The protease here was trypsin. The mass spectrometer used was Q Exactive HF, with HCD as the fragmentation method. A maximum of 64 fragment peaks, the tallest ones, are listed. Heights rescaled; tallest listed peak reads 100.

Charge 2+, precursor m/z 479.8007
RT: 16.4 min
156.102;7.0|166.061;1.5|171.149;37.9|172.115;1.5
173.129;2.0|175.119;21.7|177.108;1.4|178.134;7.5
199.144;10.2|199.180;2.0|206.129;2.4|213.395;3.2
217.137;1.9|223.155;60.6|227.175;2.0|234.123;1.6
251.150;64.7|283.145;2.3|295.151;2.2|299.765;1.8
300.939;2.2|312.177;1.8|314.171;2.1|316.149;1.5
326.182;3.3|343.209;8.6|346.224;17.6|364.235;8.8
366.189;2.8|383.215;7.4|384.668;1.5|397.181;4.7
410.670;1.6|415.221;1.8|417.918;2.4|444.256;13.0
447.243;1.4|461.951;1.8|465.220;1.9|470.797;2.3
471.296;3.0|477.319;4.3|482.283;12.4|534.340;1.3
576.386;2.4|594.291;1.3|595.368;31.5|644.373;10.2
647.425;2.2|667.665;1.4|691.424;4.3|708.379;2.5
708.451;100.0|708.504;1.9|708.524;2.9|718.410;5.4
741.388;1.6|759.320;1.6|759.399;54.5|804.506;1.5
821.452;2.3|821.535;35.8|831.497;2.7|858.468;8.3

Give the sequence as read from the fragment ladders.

The 2+ precursor ion, m/z 479.8007, has neutral mass 957.587 Da.

In the y series, reading runs from the C-terminus and begins at water plus a proton (19.018):
y1 175.119: +156.101 = R
y2 312.177: +137.058 = H
y3 383.215: +71.038 = A
y4 482.283: +99.068 = V
y5 595.368: +113.085 = L/I
y6 708.451: +113.083 = L/I
y7 821.535: +113.084 = L/I
MH+ minus the last y ion: 137.06 = H

From the N-terminus, the b series, with one proton (1.007) as its origin:
b2 251.150: +250.143 = maybe H + L/I; order not shown
b3 364.235: +113.085 = L/I
b4 477.319: +113.084 = L/I
b5 576.386: +99.067 = V
b6 647.425: +71.039 = A
Gap from the last b ion to MH+ - H2O: 293.16 = maybe H + R; order not shown

Match: HLLLVAHR, calculated mass 957.587 Da. The mass differences alone cannot distinguish L from I.

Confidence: very strong
Assignments:
- y(1), 175.119
- internal LL-CO, 199.180
- a(2), 223.155
- internal LL, 227.175
- b(2), 251.150
- y(2)-NH3, 295.151
- y(2), 312.177
- b(3)-H2O, 346.224
- b(3), 364.235
- y(3)-NH3, 366.189
- y(3), 383.215
- precursor-H2O^2+, 470.797
- b(4), 477.319
- y(4), 482.283
- b(5), 576.386
- y(5), 595.368
- b(6), 647.425
- y(6)-NH3, 691.424
- y(6), 708.451
- y(7)-NH3, 804.506
- y(7), 821.535